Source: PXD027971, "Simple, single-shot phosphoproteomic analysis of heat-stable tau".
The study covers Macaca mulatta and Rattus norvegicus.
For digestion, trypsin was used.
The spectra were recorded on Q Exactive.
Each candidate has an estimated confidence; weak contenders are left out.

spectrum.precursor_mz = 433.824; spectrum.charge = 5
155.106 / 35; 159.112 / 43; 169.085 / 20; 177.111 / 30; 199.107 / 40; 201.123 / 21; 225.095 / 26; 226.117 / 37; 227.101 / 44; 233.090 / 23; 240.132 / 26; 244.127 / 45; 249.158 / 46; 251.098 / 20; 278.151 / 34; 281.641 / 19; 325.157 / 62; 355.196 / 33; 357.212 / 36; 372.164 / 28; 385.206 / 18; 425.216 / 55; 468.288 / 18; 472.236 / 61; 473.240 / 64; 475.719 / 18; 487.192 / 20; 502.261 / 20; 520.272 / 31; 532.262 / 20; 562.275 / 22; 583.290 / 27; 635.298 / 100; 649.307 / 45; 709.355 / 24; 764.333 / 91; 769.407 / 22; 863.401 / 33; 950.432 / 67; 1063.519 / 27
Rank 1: LYDKIDPEKLSVDSHFMK (99%)
Elemental formula: C98H153N23O30S | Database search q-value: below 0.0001
Matched peaks:
155.106 / 35 [unknown]; 159.112 / 43 [unknown]; 169.085 / 20 [unknown]; 177.111 / 30 [unknown]; 199.107 / 40 [internal PE-CO]; 201.123 / 21 [internal LS]; 225.095 / 26 [internal SH]; 226.117 / 37 [unknown]; 227.101 / 44 [internal PE]; 233.090 / 23 [unknown]; 240.132 / 26 [unknown]; 244.127 / 45 [internal DK]; 249.158 / 46 [a2+]; 251.098 / 20 [unknown]; 278.151 / 34 [y2+]; 281.641 / 19 [y4++]; 325.157 / 62 [y5++]; 355.196 / 33 [internal PEK]; 357.212 / 36 [internal DKI]; 372.164 / 28 [internal SHF]; 385.206 / 18 [unknown]; 425.216 / 55 [y3+]; 468.288 / 18 [unknown]; 472.236 / 61 [internal DKID]; 473.240 / 64 [y12+++]; 475.719 / 18 [y8++]; 487.192 / 20 [internal DSHF]; 502.261 / 20 [b4-H2O+]; 520.272 / 31 [b4+]; 532.262 / 20 [y9++]; 562.275 / 22 [y4+]; 583.290 / 27 [unknown]; 635.298 / 100 [unknown]; 649.307 / 45 [y5+]; 709.355 / 24 [y12++]; 764.333 / 91 [y6+]; 769.407 / 22 [unknown]; 863.401 / 33 [y7+]; 950.432 / 67 [y8+]; 1063.519 / 27 [y9+]